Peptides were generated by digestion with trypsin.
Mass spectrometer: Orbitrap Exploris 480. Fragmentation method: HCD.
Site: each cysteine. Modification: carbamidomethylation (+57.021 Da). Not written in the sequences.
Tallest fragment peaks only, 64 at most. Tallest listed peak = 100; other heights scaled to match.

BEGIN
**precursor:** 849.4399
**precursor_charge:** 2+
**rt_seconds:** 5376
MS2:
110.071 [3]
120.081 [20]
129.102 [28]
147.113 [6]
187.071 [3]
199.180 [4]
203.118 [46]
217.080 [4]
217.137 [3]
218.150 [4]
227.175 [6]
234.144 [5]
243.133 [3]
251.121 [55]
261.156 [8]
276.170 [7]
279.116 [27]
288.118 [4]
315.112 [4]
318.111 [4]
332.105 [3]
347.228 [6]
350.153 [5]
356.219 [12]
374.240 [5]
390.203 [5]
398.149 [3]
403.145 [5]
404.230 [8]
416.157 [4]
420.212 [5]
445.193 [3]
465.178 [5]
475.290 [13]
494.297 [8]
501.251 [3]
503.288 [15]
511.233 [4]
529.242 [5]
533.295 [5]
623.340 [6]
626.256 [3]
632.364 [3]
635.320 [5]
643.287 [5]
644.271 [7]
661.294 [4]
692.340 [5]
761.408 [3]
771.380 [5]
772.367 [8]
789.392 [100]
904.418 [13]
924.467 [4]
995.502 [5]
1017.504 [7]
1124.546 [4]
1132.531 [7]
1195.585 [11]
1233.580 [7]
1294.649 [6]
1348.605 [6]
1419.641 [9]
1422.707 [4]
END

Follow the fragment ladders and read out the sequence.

For the precursor at m/z 849.4399 in charge state 2+, the neutral mass is 1696.865 Da.

We read the y series from the C-terminus, starting from water plus a proton (19.018):
y1 147.113: +128.095 = K
y2 218.150: +71.037 = A
y4 420.212: +202.062 = a gap consistent with A + M, or D + S
y5 533.295: +113.083 = L/I
y6 632.364: +99.069 = V
y7 761.408: +129.044 = E
y8 924.467: +163.059 = Y
y9 995.502: +71.035 = A
y10 1124.546: +129.044 = E
y11 1195.585: +71.039 = A
y12 1294.649: +99.064 = V
y13 1422.707: +128.058 = Q
Whole peptide (MH+) minus the last y ion: 275.17 = a gap consistent with F + K

b ions in order from the N-terminus, measured from a proton (1.007):
b2 276.170: +275.163 = a gap consistent with F + K
b3 404.230: +128.060 = Q

So far the sequence reads [275.163]QVAEAYEVL[202.062]AK, with masses in place of the unread parts. Read L as L or I.

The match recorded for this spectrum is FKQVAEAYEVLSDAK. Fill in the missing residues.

FK weighs 275.163, for the gap of 275.163.
SD weighs 202.059, for the gap of 202.062.
The peptide's calculated mass is 1696.867 Da.

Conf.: very strong
Peak labels:
147.113,y1
218.150,y2
420.212,y4
533.295,y5
632.364,y6
761.408,y7
924.467,y8
995.502,y9
1124.546,y10
1195.585,y11
1294.649,y12
1422.707,y13
276.170,b2
404.230,b3
129.102,y1-H2O
120.081,immonium F